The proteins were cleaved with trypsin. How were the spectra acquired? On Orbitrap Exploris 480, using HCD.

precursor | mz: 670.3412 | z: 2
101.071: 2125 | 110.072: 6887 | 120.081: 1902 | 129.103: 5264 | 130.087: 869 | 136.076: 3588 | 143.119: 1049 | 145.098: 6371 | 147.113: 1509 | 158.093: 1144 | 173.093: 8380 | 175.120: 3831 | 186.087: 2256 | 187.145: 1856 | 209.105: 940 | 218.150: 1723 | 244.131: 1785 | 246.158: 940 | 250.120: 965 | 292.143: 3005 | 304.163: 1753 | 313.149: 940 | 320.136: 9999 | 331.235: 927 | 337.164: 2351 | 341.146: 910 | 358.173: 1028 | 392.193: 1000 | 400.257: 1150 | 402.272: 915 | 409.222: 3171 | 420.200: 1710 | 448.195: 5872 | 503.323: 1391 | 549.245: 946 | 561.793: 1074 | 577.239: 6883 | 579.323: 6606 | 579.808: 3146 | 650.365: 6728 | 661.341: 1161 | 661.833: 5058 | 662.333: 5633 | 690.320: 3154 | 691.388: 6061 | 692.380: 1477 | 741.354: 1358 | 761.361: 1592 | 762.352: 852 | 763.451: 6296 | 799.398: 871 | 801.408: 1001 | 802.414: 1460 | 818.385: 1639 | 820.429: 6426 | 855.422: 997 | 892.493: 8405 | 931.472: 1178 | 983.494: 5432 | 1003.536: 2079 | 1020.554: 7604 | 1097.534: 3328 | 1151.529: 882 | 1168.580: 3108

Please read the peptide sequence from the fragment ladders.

Since the precursor at m/z 670.3412 has charge 2+, its neutral mass is 1338.668 Da.

y series, reading in from the C-terminus, initial value water plus a proton (19.018):
y1 175.120: +156.102 = R
y2 246.158: +71.038 = A
y3 409.222: +163.064 = Y
y5 579.323: +170.101 = a gap, perhaps A + V, or G + L/I
y6 650.365: +71.042 = A
y7 763.451: +113.086 = L/I
y8 892.493: +129.042 = E
y9 1020.554: +128.061 = Q
How far from the last y ion to MH+? 319.12 = a gap, left open

b series, reading in from the N-terminus, initial value a proton (1.007):
b 320.136: +319.129 = a gap, left open
b 448.195: +128.059 = Q
b 577.239: +129.044 = E
b 690.320: +113.081 = L/I
b 761.361: +71.041 = A
b 818.385: +57.024 = G
b 931.472: +113.087 = L/I
Going from the last b ion to the whole peptide (MH+ minus water): 390.19 = a gap, left open

Combined: (319.129 Da)QELAGLYAR. These steps give only the mass of each gap. Any L could be I.

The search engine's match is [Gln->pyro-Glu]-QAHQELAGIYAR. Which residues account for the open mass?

319.129 = [Gln->pyro-Glu]-QAH (calculated 319.128)
The whole peptide comes to 1338.668 Da, against 1338.668 measured.

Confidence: high, 90%
Ions assigned: 320.136 [b3]; 892.493 [y8]; 1020.554 [y9]; 110.072 [H immonium]; 577.239 [b5]; 650.365 [y6]; 579.323 [y5]; 763.451 [y7]; 448.195 [b4]; 662.333 [a6]; 661.833 [prec-NH3^2]; 175.120 [y1]; 136.076 [Y immonium]; 409.222 [y3]; 690.320 [b6]; 292.143 [a3]; 337.164 [int AHQ]; 101.071 [Q immonium]; 1003.536 [y9-NH3]; 420.200 [a4]; 818.385 [b8]; 761.361 [b7]; 931.472 [b9]; 661.341 [prec-H2O^2]; 158.093 [y1-NH3]; 392.193 [y3-NH3]; 549.245 [a5]; 209.105 [int AH]; 246.158 [y2]